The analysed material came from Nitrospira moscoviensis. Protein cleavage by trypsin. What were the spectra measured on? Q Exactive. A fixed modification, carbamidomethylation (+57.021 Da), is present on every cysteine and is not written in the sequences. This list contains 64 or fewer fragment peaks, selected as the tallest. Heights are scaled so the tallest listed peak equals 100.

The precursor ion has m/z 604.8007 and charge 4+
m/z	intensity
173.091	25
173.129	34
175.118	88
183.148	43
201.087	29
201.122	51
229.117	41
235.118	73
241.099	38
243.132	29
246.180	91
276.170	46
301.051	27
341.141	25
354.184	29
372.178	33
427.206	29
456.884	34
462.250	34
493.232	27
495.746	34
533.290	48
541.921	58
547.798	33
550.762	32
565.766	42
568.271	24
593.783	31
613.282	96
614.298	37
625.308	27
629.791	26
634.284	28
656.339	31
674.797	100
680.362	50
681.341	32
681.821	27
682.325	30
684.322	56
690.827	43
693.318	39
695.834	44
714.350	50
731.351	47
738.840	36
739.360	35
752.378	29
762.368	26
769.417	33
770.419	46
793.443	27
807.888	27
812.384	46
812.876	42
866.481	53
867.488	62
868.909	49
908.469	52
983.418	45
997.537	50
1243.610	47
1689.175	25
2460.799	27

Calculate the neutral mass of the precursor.
2415.174 Da, i.e. (m/z − 1.00728) × 4.

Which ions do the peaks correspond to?
246.18,y_2
276.17,b_2
462.25,y_4
533.29,y_5
541.92,b_13^3
565.77,b_9^2
625.31,int PQRDQ
629.79,b_10^2
634.28,b_5
680.36,y_6
681.34,b_17^3
714.35,y_18^3
762.37,int PQRDQH
793.44,y_7
812.38,b_13^2
868.91,b_14^2
908.47,y_8

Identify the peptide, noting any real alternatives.
FKDDQPQRDQHLDLFASEVK - 99%